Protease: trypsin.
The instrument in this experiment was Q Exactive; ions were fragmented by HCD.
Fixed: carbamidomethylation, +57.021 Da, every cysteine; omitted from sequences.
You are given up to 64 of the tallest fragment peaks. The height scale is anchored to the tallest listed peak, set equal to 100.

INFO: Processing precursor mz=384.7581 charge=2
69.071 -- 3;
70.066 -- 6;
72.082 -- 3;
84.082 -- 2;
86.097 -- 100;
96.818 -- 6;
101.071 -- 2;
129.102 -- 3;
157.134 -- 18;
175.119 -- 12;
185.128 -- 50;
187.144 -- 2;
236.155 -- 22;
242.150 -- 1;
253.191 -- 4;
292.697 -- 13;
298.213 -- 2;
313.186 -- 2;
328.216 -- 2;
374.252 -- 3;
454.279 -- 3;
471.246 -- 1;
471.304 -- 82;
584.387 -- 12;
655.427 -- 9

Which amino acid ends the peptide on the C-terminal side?
Arginine, R.

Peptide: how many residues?
Number of residues: 7.

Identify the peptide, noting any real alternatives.
1. IAIPAKR, very strong, 99%

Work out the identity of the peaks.
70.066 immonium P, 84.082 immonium K-NH3, 86.097 immonium L/I, 157.134 a2, 175.119 y1, 185.128 b2, 236.155 y4(2+), 292.697 y5(2+), 298.213 b3, 328.216 y6(2+), 374.252 y3, 454.279 y4-NH3, 471.304 y4, 584.387 y5, 655.427 y6